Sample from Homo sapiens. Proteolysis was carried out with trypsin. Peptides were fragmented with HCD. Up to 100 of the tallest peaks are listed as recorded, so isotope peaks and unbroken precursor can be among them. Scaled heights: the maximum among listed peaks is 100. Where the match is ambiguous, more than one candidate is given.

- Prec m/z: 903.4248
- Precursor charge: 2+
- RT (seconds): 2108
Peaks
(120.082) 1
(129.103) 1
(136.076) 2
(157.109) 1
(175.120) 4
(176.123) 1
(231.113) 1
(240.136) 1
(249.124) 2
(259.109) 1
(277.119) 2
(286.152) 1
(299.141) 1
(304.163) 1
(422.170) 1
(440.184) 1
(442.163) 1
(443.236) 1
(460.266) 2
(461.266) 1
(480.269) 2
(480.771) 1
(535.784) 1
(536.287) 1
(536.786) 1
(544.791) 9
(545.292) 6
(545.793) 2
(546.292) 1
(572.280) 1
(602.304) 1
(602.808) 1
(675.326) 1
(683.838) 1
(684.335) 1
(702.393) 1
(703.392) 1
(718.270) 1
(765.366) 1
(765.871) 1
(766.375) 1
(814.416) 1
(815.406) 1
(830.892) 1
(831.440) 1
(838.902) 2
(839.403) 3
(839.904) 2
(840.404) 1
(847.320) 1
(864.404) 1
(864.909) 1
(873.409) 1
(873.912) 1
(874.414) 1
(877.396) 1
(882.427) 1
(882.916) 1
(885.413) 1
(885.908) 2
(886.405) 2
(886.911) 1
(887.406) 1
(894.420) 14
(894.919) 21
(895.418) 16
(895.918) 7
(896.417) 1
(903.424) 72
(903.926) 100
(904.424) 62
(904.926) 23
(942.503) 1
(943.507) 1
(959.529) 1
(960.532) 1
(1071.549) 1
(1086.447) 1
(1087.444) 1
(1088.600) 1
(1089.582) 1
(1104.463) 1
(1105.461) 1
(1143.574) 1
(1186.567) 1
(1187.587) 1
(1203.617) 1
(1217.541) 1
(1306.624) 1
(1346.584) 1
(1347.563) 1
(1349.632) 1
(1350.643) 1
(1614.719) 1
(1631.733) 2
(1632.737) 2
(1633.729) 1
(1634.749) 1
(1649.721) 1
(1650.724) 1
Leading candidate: EFYYDEKEIERER (99%)
Monoisotopic mass: 1804.8268 Da
Bond coverage: 12 of 12
Protein's organism: Homo sapiens
Measured neutral mass: 1804.835 Da
Fragment ions:
- imm(F), 120.08
- imm(Y), 136.08
- y1-H2O, 157.11
- y1, 175.12
- y1 isotope, 176.12
- a2, 249.12
- b2-H2O, 259.11
- b2, 277.12
- y2-H2O, 286.15
- y2, 304.16
- b3-H2O, 422.17
- b3, 440.18
- int. YYD, 442.16
- y3-NH3, 443.24
- y3, 460.27
- y3 isotope, 461.27
- y7 2+, 480.27
- y7 2+ isotope, 480.77
- y8-H2O 2+, 535.78
- y8-H2O 2+ isotope, 536.29
- y8-H2O 2+ 2nd isotope, 536.79
- y8 2+, 544.79
- y8 2+ isotope, 545.29
- y8 2+ 2nd isotope, 545.79
- y8 2+ 3rd isotope, 546.29
- y4-NH3, 572.28
- y9 2+, 602.30
- y9 2+ isotope, 602.81
- y10-NH3 2+, 675.33
- y10 2+, 683.84
- y10 2+ isotope, 684.34
- y5, 702.39
- y5 isotope, 703.39
- b5, 718.27
- y11 2+, 765.37
- y11 2+ isotope, 765.87
- y11 2+ 2nd isotope, 766.38
- y6-NH3, 814.42
- y6, 831.44
- y12 2+, 838.90
- y12 2+ isotope, 839.40
- y12 2+ 2nd isotope, 839.90
- y12 2+ 3rd isotope, 840.40
- b6, 847.32
- parent-H2O 2+, 894.42
- parent-NH3 2+, 894.92
- parent-NH3 2+ isotope, 895.42
- parent-NH3 2+ 2nd isotope, 895.92
- parent-NH3 2+ 3rd isotope, 896.42
- parent 2+, 903.42
- parent 2+ isotope, 903.93
- parent 2+ 2nd isotope, 904.42
- parent 2+ 3rd isotope, 904.93
- y7-NH3, 942.50
- y7-NH3 isotope, 943.51
- y7, 959.53
- y7 isotope, 960.53
- y8-NH3, 1071.55
- b8-H2O, 1086.45
- b8-H2O isotope, 1087.44
- b8, 1104.46
- b8 isotope, 1105.46
- y9-NH3, 1186.57
- b9, 1217.54
- b10, 1346.58
- y10-NH3, 1349.63
- y10-NH3 isotope, 1350.64
- b12, 1631.73
- b12 isotope, 1632.74
- b12 2nd isotope, 1633.73